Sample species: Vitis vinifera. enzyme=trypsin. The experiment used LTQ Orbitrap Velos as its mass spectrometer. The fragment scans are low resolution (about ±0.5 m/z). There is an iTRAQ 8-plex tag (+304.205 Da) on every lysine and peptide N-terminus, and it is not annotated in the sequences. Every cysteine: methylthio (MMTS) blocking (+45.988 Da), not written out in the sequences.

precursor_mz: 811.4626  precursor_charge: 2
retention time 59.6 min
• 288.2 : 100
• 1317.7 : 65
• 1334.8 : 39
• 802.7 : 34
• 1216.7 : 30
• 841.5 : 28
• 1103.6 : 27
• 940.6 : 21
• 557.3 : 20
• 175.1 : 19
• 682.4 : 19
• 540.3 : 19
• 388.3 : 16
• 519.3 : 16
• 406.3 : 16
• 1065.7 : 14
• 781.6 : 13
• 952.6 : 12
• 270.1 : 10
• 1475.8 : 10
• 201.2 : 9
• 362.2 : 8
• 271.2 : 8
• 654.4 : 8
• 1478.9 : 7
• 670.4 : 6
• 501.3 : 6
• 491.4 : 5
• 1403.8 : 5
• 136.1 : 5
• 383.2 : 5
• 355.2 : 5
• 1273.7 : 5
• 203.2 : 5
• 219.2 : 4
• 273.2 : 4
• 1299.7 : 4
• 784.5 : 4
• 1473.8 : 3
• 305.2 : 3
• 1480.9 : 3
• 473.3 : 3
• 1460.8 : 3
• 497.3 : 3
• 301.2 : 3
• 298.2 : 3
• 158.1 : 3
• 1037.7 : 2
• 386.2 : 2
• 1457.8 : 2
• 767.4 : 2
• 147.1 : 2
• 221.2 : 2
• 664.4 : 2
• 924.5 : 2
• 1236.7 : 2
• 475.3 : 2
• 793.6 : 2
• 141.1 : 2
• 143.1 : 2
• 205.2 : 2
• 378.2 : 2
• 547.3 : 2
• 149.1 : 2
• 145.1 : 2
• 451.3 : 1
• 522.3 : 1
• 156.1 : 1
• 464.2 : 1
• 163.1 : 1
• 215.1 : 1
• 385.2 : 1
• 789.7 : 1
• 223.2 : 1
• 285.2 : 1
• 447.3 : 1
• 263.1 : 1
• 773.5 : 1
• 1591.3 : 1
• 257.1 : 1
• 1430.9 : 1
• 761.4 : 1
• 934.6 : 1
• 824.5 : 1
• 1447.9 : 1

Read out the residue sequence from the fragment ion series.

Charge 2+ and m/z 811.4626 put the neutral mass of the precursor at 1620.911 Da.

From the C-terminus, the y series, with water plus one proton (19.018) as its origin:
y1 175.1: +156.1 = R
y2 288.2: +113.1 = L/I
y ion 557.3: +269.1 = a gap that fits L/I + R (order open)
y ion 670.4: +113.1 = L/I
y ion 784.5: +114.1 = N
y ion 841.5: +57.0 = G
y ion 940.6: +99.1 = V
y ion 1103.6: +163.0 = Y
y ion 1216.7: +113.1 = L/I
From the last y ion to the whole peptide (MH+): 405.2 = T with the terminal +304.21

b ladder (N-terminus first), start = proton (1.007):
b1 406.3: +405.3 = T with the terminal +304.21
b2 519.3: +113.0 = L/I
b3 682.4: +163.1 = Y
b4 781.6: +99.2 = V
b6 952.6: +171.0 = a gap that fits G + N (order open)
b7 1065.7: +113.1 = L/I
b ion 1334.8: +269.1 = a gap that fits L/I + R (order open)
The gap from the last b ion to the whole peptide (MH+, less water) is 269.1, which corresponds to a gap that fits L/I + R (order open)

These steps get as far as TLYVGNL[269.1]LR, leaving the gaps open. Read L as L or I.

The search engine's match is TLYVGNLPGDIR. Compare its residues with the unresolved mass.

PGD weighs 269.101, for the gap of 269.1.
The whole peptide comes to 1620.914 Da, against 1620.911 measured.

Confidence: near certain
Peaks accounted for: imm Y = 136.1; y1-NH3 = 158.1; y1 = 175.1; y2-H2O = 270.1; y2 = 288.2; y3-NH3 = 386.2; b1 = 406.3; a2 = 491.4; b2-H2O = 501.3; b2 = 519.3; y5-NH3 = 540.3; y5 = 557.3; a3 = 654.4; b3-H2O = 664.4; y6 = 670.4; b3 = 682.4; y7-NH3 = 767.4; b4 = 781.6; y7 = 784.5; precursor-H2O++ = 802.7; y8 = 841.5; a6 = 924.5; b6-H2O = 934.6; y9 = 940.6; b6 = 952.6; a7 = 1037.7; b7 = 1065.7; y10 = 1103.6; y11 = 1216.7; b10-NH3 = 1317.7; b10 = 1334.8